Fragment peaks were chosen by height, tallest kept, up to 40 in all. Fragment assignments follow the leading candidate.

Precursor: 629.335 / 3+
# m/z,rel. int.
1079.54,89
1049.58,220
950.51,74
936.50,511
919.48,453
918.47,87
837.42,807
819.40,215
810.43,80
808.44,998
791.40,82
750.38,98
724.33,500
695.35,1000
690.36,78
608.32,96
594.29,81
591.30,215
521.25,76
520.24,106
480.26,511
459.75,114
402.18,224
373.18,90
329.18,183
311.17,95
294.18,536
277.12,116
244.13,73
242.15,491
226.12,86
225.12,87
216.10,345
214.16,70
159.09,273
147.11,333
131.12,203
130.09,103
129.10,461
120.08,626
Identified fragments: {"147.11": "y1 +K", "294.18": "y2 +F", "480.26": "y3 +W", "608.32": "y4 +Q", "695.35": "y5 +S", "808.44": "y6 +L", "936.50": "y7 +Q", "1049.58": "y8 +L", "244.13": "b2 +DK", "520.24": "b4 +FE", "724.33": "b6 +FG", "837.42": "b7 +I", "129.10": "y1-H2O", "130.09": "y1-NH3", "591.30": "y4-NH3", "919.48": "y7-NH3", "459.75": "y7-H2O(2+)", "226.12": "b2-H2O", "373.18": "b3-H2O", "819.40": "b7-H2O", "214.16": "int. LQ-CO", "216.10": "int. SQ", "242.15": "int. LQ", "277.12": "int. FE", "311.17": "int. QLS-H2O", "329.18": "int. QLS", "402.18": "int. SQW", "120.08": "imm(F)", "159.09": "imm(W)"}
Putative peptide: DKFEFGILQLSQWFK, probability 99%
Modified residues: none; Formula: C92H132N20O23; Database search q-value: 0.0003; Observed mass: 1884.983 Da; Order not fixed by the main ion series: D1-K2, F3-E4, F5-G6

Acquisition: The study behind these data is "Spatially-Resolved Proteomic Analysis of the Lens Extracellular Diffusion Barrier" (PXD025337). In terms of species, the sample is from Bos taurus. Recorded for this sample: material: lens cortex (laser capture microdissected). The digestion used trypsin. The mass spectrometer used was Q Exactive Plus, with HCD as the fragmentation method.